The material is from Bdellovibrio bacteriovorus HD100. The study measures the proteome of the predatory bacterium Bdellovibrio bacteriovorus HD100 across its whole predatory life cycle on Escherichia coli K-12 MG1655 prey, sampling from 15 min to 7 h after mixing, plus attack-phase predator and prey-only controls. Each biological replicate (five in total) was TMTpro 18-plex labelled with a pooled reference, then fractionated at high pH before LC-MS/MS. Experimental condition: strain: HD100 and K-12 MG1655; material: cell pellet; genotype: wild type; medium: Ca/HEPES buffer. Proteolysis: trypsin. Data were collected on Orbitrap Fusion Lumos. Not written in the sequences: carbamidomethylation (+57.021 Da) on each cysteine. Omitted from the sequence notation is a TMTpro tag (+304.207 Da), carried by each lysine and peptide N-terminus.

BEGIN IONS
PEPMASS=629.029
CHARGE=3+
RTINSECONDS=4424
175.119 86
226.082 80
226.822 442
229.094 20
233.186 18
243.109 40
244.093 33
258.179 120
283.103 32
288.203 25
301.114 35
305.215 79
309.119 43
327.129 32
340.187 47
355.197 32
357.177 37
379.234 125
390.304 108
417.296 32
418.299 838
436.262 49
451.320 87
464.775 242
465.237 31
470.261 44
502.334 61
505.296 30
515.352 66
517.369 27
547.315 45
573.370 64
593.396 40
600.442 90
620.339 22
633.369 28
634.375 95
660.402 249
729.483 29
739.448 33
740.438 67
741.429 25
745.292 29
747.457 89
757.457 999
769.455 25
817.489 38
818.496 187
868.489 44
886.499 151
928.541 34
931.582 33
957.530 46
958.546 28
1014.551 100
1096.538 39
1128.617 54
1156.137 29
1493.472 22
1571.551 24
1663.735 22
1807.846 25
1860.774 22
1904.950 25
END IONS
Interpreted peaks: 757.457 y7, 418.299 b1, 660.402 y6, 886.499 y8, 379.234 y7²⁺, 390.304 a1, 1014.551 y10, 600.442 a3, 175.119 y1, 226.082 internal EN-H2O, 305.215 cleaved tag, 740.438 y7-NH3, 515.352 b2, 573.370 y5, 502.334 y4, 1128.617 b8, 340.187 internal PIE, 957.530 y9, 470.261 y9-H2O²⁺, 868.489 y8-H2O, 243.109 internal NGA, 357.177 internal IEN, 301.114 internal ENG, 928.541 b6, 244.093 internal EN, 739.448 y7-H2O, 283.103 internal ENG-H2O, 288.203 y2
Suggested sequence: LPIENGAEPSATLIR - confident, 99%
Mods: only the fixed ones
Chemical formula: C77[13C]7H142N20[15N]2O26
Matched intensity: 63%
Taxon: Bdellovibrio bacteriovorus
Precursor neutral mass: 1884.065 Da
Order not fixed by the main ion series: I3-N5, T12-L13